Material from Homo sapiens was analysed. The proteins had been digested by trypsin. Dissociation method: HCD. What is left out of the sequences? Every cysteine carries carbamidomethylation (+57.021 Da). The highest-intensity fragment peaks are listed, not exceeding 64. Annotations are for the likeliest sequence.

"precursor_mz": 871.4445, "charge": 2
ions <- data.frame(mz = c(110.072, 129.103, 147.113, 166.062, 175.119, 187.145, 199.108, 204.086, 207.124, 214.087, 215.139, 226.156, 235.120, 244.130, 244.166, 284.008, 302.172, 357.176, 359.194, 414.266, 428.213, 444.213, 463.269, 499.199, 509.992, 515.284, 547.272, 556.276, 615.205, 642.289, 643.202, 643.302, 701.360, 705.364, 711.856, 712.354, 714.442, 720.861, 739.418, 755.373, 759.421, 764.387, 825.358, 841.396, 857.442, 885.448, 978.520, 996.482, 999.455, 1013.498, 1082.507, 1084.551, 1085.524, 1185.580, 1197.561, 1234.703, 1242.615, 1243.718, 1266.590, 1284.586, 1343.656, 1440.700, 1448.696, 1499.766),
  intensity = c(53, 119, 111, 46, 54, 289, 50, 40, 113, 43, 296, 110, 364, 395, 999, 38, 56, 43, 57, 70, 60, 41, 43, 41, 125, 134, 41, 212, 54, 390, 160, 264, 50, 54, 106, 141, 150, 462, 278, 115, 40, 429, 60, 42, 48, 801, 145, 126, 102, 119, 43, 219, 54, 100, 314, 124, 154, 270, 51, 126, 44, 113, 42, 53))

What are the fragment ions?
147.113 y1; 244.166 y2; 359.194 y3; 515.284 y5; 701.360 y6; 885.448 y8; 1013.498 y9; 1084.551 y10; 1242.615 y12; 1343.656 y13; 720.861 y14++; 215.139 b2; 302.172 b3; 857.442 b9; 129.103 y1-H2O; 226.156 y2-H2O; 996.482 y9-NH3; 711.856 y14-H2O++; 712.354 y14-NH3++; 755.373 y15-H2O++; 187.145 a2; 199.108 int(PT); 357.176 int(PTGT); 428.213 int(PTGTA); 556.276 int(PTGTAQ); 642.289 int(PSWGVD)

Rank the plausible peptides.
TLSPTGTAQPSWGVDPK (confident, 99%)

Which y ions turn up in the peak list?
y1, y2, y3, y5, y6, y8, y9, y10, y12, y13 and y14.

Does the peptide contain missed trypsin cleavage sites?
Count: 0.